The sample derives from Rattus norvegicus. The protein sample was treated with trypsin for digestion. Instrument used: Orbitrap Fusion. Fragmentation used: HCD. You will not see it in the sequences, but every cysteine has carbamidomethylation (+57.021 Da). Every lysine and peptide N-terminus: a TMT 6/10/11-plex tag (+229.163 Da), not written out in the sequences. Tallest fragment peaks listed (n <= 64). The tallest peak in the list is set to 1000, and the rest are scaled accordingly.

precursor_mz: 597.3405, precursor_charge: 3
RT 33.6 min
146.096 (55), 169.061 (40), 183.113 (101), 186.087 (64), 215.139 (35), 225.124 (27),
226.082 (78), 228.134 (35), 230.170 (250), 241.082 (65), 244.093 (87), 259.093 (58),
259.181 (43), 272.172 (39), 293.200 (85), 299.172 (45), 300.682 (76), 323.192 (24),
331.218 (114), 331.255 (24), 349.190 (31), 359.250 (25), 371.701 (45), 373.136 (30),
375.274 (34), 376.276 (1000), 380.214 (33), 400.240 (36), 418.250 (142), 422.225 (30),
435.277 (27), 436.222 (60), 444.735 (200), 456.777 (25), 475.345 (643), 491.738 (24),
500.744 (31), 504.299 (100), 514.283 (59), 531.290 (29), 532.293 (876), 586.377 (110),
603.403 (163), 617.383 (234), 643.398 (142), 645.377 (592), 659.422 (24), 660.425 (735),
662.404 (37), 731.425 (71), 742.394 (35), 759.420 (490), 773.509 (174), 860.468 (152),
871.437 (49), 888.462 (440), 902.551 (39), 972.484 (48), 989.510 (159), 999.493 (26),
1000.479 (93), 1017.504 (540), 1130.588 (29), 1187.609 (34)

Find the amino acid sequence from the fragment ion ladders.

Charge 3+ and m/z 597.3405 put the neutral mass of the precursor at 1789.000 Da.

y ions, from the C-terminus, starting at water plus a proton (19.018):
y1 376.276: +357.258 = K(+229.16)
y2 475.345: +99.069 = V
y3 603.403: +128.058 = Q
y4 660.425: +57.022 = G
y5 773.509: +113.084 = L/I
y6 902.551: +129.042 = E
Last y ion to MH+: 887.46 = an open gap

b ladder, read from the N-terminal end, beginning with a proton (1.007):
b1 331.218: +330.211 = T with the terminal +229.16
b2 418.250: +87.032 = S
b3 532.293: +114.043 = N
b4 645.377: +113.084 = L/I
b5 759.420: +114.043 = N
b6 888.462: +129.042 = E
b7 1017.504: +129.042 = E
b8 1130.588: +113.084 = L/I
b9 1187.609: +57.021 = G
From the last b ion to the whole peptide (MH+, less water): 584.39 = an open gap

Result: TSNLNEELGQVK, 1788.999 Da (calculated). The steps do not tell L from I, so the letters chosen there are not shown by the ladders.

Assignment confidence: 0.99
Fragment matches:
376.276: y1
475.345: y2
603.403: y3
660.425: y4
773.509: y5
902.551: y6
331.218: b1
418.250: b2
532.293: b3
645.377: b4
759.420: b5
888.462: b6
1017.504: b7
1130.588: b8
1187.609: b9
359.250: y1-NH3
586.377: y3-NH3
643.398: y4-NH3
400.240: b2-H2O
514.283: b3-H2O
742.394: b5-NH3
871.437: b6-NH3
999.493: b7-H2O
1000.479: b7-NH3
504.299: a3
617.383: a4
731.425: a5
860.468: a6
989.510: a7
186.087: internal-GQ
226.082: internal-NE-H2O
228.134: internal-NL
241.082: internal-EE-H2O
244.093: internal-NE
259.093: internal-EE
299.172: internal-LGQ
373.136: internal-NEE
230.170: tag ion